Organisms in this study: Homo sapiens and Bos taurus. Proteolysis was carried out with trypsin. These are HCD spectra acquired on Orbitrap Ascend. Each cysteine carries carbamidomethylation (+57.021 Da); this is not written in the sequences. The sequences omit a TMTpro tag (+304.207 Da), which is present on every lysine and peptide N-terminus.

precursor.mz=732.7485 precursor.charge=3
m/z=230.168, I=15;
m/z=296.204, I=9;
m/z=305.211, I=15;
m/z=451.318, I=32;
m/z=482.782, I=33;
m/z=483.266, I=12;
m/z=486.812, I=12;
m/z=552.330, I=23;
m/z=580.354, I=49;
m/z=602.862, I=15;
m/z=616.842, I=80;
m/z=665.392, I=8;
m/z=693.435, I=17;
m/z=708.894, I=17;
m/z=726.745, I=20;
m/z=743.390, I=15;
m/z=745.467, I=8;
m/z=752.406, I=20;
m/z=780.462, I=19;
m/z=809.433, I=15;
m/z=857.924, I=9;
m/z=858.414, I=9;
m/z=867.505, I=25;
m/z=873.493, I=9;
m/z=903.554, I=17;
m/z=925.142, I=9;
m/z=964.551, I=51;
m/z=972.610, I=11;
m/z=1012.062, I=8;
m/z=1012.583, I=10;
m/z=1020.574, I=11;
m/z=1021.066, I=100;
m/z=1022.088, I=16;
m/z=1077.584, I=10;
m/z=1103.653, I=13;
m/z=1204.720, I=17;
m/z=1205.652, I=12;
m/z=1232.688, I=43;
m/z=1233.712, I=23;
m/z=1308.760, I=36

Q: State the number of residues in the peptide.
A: Length: 14 residues.

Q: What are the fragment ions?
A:
* 305.211 = intact tag
* 451.318 = y1
* 482.782 = y6++
* 486.812 = b6++
* 552.330 = b7++
* 580.354 = y2
* 616.842 = b8++
* 693.435 = y3
* 708.894 = b10++
* 726.745 = precursor-H2O+++
* 743.390 = b11-H2O++
* 752.406 = b11++
* 780.462 = y4
* 867.505 = y5
* 964.551 = y6
* 972.610 = b6
* 1103.653 = b7
* 1232.688 = b8

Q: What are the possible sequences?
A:
1) RITSPLMEPSSIEK (prob. 99%)

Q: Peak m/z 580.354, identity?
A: For m/z 580.354, the assignment is y2: the last 2 residues (EK), charge 1+.

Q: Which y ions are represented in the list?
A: y1, y2, y3, y4, y5 and y6.